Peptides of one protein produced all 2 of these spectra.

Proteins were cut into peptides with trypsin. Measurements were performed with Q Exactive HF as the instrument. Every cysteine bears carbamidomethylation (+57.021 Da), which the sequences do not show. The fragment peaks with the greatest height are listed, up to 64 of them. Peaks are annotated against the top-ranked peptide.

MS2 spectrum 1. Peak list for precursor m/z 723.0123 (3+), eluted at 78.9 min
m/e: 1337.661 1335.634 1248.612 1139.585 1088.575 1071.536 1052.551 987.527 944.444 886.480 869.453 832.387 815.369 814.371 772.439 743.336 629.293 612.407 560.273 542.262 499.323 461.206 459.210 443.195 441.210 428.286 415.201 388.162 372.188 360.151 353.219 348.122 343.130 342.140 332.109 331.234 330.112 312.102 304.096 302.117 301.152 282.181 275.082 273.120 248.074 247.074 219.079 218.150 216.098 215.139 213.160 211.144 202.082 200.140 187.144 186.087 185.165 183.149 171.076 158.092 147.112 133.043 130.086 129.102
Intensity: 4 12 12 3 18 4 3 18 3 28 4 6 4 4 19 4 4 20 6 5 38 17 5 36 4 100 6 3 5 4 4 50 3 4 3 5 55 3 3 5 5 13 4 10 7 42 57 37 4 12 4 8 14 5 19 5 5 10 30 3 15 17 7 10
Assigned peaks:
y1+ +K 147.112
y2+ +A 218.150
y3+ +I 331.234
y4+ +P 428.286
y5+ +A 499.323
y6+ +L 612.407
y7+ +C 772.439
y8+ +N 886.480
y9+ +T 987.527
y10+ +T 1088.575
y11+ +C 1248.612
y12+ +S 1335.634
b2+ +DM 247.074
b3+ +T 348.122
b4+ +I 461.206
b5+ +V 560.273
b8+ +SNA 832.387
y1-H2O+ 129.102
y1-NH3+ 130.086
y2-H2O+ 200.140
y8-NH3+ 869.453
b3-H2O+ 330.112
b4-H2O+ 443.195
b5-H2O+ 542.262
b6-H2O+ 629.293
b7-H2O+ 743.336
b8-H2O+ 814.371
a2+ 219.079
internal NA-CO 158.092
internal PI-CO 183.149
internal IV-CO 185.165
internal NA 186.087
internal TI-CO 187.144
internal SN 202.082
internal PI 211.144
internal IV 213.160
internal TI 215.139
internal TN 216.098
internal SNA 273.120
internal NC 275.082
internal LAP 282.181
internal VSN 301.152
internal APIA 353.219
internal SNAS 360.151
internal VSNA 372.188
internal NCL 388.162
immonium C(cam) 133.043
Suggested sequence: DMTIVSNASCTTNCLAPIAK, 99%

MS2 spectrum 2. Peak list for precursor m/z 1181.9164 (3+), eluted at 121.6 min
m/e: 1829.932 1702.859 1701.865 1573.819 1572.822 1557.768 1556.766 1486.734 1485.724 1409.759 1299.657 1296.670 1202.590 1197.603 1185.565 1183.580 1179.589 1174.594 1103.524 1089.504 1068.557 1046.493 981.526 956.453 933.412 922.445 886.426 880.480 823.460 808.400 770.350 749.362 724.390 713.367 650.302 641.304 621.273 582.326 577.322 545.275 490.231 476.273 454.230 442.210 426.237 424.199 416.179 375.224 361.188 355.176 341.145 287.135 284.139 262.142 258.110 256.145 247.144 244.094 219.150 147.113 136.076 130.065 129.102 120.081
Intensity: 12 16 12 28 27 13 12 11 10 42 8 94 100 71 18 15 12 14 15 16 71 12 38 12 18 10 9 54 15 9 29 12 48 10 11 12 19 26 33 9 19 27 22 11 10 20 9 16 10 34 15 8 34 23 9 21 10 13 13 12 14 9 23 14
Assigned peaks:
y1+ +K 147.113
y2+ +D 262.142
y3+ +L 375.224
y4+ +T 476.273
y5+ +T 577.322
y6+ +F 724.390
y7+ +V 823.460
y8+ +G 880.480
y9+ +T 981.526
y10+ +S 1068.557
y11+ +E 1197.603
y12+ +V 1296.670
y13+ +I 1409.759
y14+ +Y 1572.822
y15+ +E 1701.865
y17+ +GA 1829.932
b2+ +VF 247.144
b3+ +N 361.188
b4+ +E 490.231
b5+ +M 621.273
b6+ +K 749.362
b9+ +PEN 1089.504
b10+ +I 1202.590
b11+ +P 1299.657
b12+ +W 1485.724
b13+ +A 1556.766
b16++ +SAG 886.426
y1-H2O+ 129.102
y11-H2O+ 1179.589
b10-NH3+ 1185.565
a2+ 219.150
a10+ 1174.594
internal NE 244.094
internal PW-CO 256.145
internal GAE 258.110
internal PW 284.139
internal ASAG 287.135
internal PEN 341.145
internal PWA 355.176
internal PWAS 442.210
internal PENI 454.230
immonium F 120.081
immonium Y 136.076
b12+ 13C 1486.734
b13+ 13C 1557.768
y14+ 13C 1573.819
y15+ 13C 1702.859
Suggested sequence: VFNEMKPENIPWASAGAEYIVESTGVFTTLDK, 99%

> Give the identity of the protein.
Glyceraldehyde-3-phosphate dehydrogenase (GAPDH, A0A4Y5WRP7).

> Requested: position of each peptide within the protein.
VFNEMKPENIPWASAGAEYIVESTGVFTTLDK (26-57), DMTIVSNASCTTNCLAPIAK (93-112).

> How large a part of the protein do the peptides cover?
Together they cover 52 out of 262 residues (20%).